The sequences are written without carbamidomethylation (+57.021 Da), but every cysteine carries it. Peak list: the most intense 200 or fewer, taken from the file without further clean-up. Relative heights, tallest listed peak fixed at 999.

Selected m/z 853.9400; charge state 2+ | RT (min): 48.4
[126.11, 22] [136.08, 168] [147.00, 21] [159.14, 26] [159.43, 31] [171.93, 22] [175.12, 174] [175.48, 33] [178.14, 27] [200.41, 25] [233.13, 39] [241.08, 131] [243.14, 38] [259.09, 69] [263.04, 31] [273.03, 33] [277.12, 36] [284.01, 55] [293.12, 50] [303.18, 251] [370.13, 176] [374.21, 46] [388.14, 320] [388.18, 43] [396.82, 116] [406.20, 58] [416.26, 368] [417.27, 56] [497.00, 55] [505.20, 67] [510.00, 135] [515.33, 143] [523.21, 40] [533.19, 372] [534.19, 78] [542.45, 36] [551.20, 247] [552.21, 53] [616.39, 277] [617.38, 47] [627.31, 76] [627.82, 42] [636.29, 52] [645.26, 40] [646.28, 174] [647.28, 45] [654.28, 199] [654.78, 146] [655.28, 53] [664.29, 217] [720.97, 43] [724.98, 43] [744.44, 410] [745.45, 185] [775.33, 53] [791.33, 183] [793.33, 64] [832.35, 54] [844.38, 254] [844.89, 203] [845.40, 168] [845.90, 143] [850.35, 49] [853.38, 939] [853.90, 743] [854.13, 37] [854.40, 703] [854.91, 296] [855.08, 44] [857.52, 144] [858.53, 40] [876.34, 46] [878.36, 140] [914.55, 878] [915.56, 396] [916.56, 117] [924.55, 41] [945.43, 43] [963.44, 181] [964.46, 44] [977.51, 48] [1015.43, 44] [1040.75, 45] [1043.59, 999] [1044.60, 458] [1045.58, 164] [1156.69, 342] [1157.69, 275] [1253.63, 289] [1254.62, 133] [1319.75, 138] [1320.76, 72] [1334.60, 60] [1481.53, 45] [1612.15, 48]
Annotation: 175.12 y1 +R, 303.18 y2 +Q, 416.26 y3 +I, 515.33 y4 +V, 616.39 y5 +T, 744.44 y6 +Q, 857.52 y7 +L, 914.55 y8 +G, 1043.59 y9 +E, 1156.69 y10 +I, 1319.75 y11 +Y, 259.09 b2 +EE, 388.14 b3 +E, 551.20 b4 +Y, 664.29 b5 +I, 793.33 b6 +E, 850.35 b7 +G, 963.44 b8 +L, 241.08 b2-H2O, 370.13 b3-H2O, 533.19 b4-H2O, 646.28 b5-H2O, 775.33 b6-H2O, 832.35 b7-H2O, 945.43 b8-H2O, 523.21 a4, 636.29 a5, 243.14 IE internal, 293.12 EY internal, 136.08 imm. Y, 417.27 y3 iso1, 534.19 b4-H2O iso1, 552.21 b4 iso1, 647.28 b5-H2O iso1, 745.45 y6 iso1, 858.53 y7 iso1, 915.56 y8 iso1, 916.56 y8 iso2, 1044.60 y9 iso1, 1157.69 y10 iso1, 1320.76 y11 iso1
Call: EEEYIEGLQTVIQR - 99%
PTMs: none
Chemical formula: C74H119N19O27
Theoretical neutral mass: 1705.8523 Da
Mass error: +7.7 ppm
Backbone bonds with an ion: 12 of 13
Source protein: Splicing factor ESS-2 homolog (ESS2, Q96DF8)
Protein positions: 40-53
Neutral mass: 1705.865 Da
Order not shown by the fragments: none

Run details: The sample was prepared from Homo sapiens. The method of fragmentation was HCD.